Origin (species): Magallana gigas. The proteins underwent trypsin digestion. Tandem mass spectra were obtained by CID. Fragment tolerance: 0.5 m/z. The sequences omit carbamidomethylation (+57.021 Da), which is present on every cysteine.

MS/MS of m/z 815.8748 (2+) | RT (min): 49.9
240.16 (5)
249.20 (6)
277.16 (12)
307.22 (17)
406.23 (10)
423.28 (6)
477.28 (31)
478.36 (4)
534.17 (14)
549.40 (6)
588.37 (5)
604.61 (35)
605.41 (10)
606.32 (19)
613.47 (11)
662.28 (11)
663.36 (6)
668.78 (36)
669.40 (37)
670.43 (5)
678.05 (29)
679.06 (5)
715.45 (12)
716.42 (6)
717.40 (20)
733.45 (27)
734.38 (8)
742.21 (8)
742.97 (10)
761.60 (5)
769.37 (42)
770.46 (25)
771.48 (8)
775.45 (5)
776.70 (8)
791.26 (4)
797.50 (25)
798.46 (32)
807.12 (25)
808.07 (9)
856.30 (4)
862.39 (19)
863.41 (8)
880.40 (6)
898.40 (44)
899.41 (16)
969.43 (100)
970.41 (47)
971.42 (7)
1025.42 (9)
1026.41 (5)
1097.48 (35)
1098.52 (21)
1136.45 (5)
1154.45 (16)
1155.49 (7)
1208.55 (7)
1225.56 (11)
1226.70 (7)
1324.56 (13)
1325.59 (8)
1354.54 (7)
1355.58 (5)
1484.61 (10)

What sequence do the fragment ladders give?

Since the precursor at m/z 815.8748 has charge 2+, its neutral mass is 1629.735 Da.

The y ions, taken from the C-terminus, build up from water plus a proton (19.018):
y2 307.22: +288.20 = tentatively C(+57.02) + K/Q, order unknown
y4 477.28: +170.06 = tentatively A + V, or G + L/I, order unknown
y5 606.32: +129.04 = E
y6 769.37: +163.05 = Y
y7 898.40: +129.03 = E
y8 969.43: +71.03 = A
y9 1097.48: +128.05 = K/Q
y10 1225.56: +128.08 = K/Q
y11 1354.54: +128.98 = E
End of the y ladder to MH+: 276.20 = tentatively E + F, or E + M(+15.99), or L/I + Y, order unknown

b series | from N-terminus | start H+ (1.007):
b2 277.16: +276.15 = tentatively E + F, or E + M(+15.99), or L/I + Y, order unknown
b3 406.23: +129.07 = E
b4 534.17: +127.94 = K/Q
b5 662.28: +128.11 = K/Q
b7 862.39: +200.11 = tentatively A + E, or L/I + S, or T + V, order unknown
b8 1025.42: +163.03 = Y
b9 1154.45: +129.03 = E
b11 1324.56: +170.11 = tentatively A + V, or G + L/I, order unknown
b12 1484.61: +160.05 = C(+57.02)
Final b -> MH+ less water: 128.12 = K/Q

Sequence with mass gaps: (276.15 Da)E(K/Q)(K/Q)AEYE(170.11 Da)C(K/Q).

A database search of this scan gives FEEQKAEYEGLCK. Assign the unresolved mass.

276.15 = FE (calculated 276.111)
170.11 = GL (calculated 170.106)
Total: 1629.734 Da calculated, 1629.735 Da from the precursor.

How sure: high
Ion assignments: y2+ 307.22 | y4+ 477.28 | y5+ 606.32 | y6+ 769.37 | y7+ 898.40 | y8+ 969.43 | y9+ 1097.48 | y9++ 549.40 | y10+ 1225.56 | y10++ 613.47 | y11+ 1354.54 | y11++ 678.05 | b2+ 277.16 | b3+ 406.23 | b4+ 534.17 | b5+ 662.28 | b7+ 862.39 | b8+ 1025.42 | b9+ 1154.45 | b11+ 1324.56 | b12+ 1484.61 | y5-H2O+ 588.37 | y7-H2O+ 880.40 | y10-NH3+ 1208.55 | y11-H2O++ 668.78 | b6-H2O+ 715.45 | b9-H2O+ 1136.45 | a2+ 249.20 | b6+ or y12-H2O++ 733.45 | prec-H2O++ 807.12 | y4+ isotope 478.36 | b5+ isotope 663.36 | y6+ isotope 770.46 | b7+ isotope 863.41 | y7+ isotope 899.41 | y8+ isotope 970.41 | b8+ isotope 1026.41 | y9+ isotope 1098.52 | b9+ isotope 1155.49 | y10+ isotope 1226.70 | b11+ isotope 1325.59 | y11+ isotope 1355.58